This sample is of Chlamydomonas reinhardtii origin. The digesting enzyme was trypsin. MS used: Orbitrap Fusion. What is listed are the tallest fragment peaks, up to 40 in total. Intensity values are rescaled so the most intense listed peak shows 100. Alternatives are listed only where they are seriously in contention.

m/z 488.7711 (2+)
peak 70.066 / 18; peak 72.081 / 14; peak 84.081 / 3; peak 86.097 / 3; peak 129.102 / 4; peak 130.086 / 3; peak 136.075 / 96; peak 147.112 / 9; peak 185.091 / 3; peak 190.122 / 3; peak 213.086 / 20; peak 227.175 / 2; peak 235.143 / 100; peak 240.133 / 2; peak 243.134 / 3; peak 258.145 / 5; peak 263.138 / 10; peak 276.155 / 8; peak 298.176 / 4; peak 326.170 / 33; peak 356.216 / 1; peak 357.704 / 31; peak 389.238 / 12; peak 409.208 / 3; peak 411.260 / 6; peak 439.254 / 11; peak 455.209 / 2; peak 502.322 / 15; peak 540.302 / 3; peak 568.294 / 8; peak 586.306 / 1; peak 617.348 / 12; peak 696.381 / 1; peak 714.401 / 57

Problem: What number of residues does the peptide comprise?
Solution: 8 amino acid residues.

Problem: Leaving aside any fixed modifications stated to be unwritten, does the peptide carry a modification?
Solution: Negative.

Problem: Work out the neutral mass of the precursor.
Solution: 975.528 Da, the result of (m/z minus 1.00728) times 2.

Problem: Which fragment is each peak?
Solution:
- y1, 147.112
- y2, 276.155
- y3, 389.238
- y4, 502.322
- y5, 617.348
- y6, 714.401
- y6++, 357.704
- b2, 263.138
- y1-H2O, 129.102
- y1-NH3, 130.086
- y2-H2O, 258.145
- a2, 235.143
- internal-PD-CO, 185.091
- internal-PD, 213.086
- internal-IL, 227.175
- internal-LE, 243.134
- internal-PDI, 326.170
- internal-ILE, 356.216
- internal-PDIL, 439.254
- internal-PDILE, 568.294
- imm(P), 70.066
- imm(V), 72.081
- imm(K-NH3), 84.081
- imm(L/I), 86.097
- imm(Y), 136.075

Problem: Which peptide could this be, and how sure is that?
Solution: YVPDILEK, 99%

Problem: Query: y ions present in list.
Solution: y1, y2, y3, y4, y5 and y6.

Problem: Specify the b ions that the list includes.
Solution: b2.

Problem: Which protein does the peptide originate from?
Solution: YCII-related domain-containing protein (CHLRE_07g325755v5, A8JGZ8), residues 41 to 48.